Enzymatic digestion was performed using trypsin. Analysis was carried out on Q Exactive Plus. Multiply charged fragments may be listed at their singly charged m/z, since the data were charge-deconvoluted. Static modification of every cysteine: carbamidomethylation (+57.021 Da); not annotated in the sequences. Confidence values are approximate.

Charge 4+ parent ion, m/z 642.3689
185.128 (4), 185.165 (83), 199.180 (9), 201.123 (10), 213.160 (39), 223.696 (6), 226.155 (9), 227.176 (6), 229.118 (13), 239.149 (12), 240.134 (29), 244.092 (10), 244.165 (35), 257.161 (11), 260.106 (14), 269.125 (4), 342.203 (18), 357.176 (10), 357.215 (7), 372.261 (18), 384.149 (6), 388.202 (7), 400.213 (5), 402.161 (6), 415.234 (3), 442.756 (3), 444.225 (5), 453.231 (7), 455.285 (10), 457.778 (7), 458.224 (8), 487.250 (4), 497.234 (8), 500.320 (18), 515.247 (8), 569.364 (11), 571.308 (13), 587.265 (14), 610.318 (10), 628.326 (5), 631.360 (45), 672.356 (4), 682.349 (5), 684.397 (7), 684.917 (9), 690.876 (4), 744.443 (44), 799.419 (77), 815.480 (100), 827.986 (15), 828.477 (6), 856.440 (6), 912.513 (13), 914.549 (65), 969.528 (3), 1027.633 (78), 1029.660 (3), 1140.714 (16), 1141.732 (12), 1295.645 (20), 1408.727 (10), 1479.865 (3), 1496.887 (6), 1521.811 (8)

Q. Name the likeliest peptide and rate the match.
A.
1) IVEKVDDIGTQDLILVALMQKPK: 99%

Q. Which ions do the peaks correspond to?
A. 815.48 -> y7+, 185.17 -> a2+, 1027.63 -> y9+, 799.42 -> b7+, 914.55 -> y8+, 631.36 -> y5+, 744.44 -> y6+, 213.16 -> b2+, 244.17 -> y2+, 1295.65 -> b12-H2O+, 342.20 -> b3+, 372.26 -> y3+, 500.32 -> y4+, 1140.71 -> y10+, 827.99 -> y15++, 260.11 -> int(MQ), 229.12 -> int(VE), 257.16 -> int(QK), 569.36 -> b5+, 201.12 -> int(VE-CO), 244.09 -> int(QD), 357.18 -> int(QDL), 455.29 -> int(DLIL), 1408.73 -> b13-H2O+, 684.92 -> y12++, 199.18 -> int(LI-CO), 226.16 -> y2-H2O+, 458.22 -> int(KVDD), 1521.81 -> b14-H2O+, 684.40 -> b6+, 357.22 -> int(VEK), 457.78 -> y8++, 388.20 -> int(MQK), 402.16 -> int(GTQD), 1496.89 -> y13+, 227.18 -> int(LI), 444.23 -> int(ALMQ), 400.21 -> b7++, 185.13 -> int(AL), 1479.87 -> y13-NH3+, 415.23 -> int(VALM), 969.53 -> b9+

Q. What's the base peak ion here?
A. The signal at m/z 815.480 is annotated y7+: the last 7 residues (ALMQKPK), charge 1+.

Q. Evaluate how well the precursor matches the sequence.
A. The theoretical value, m/z 642.3686, yields a relative error of +0.5 ppm.

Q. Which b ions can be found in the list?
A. b2, b3, b5, b6, b7 and b9.

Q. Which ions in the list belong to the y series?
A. y2, y3, y4, y5, y6, y7, y8, y9, y10, y12, y13 and y15.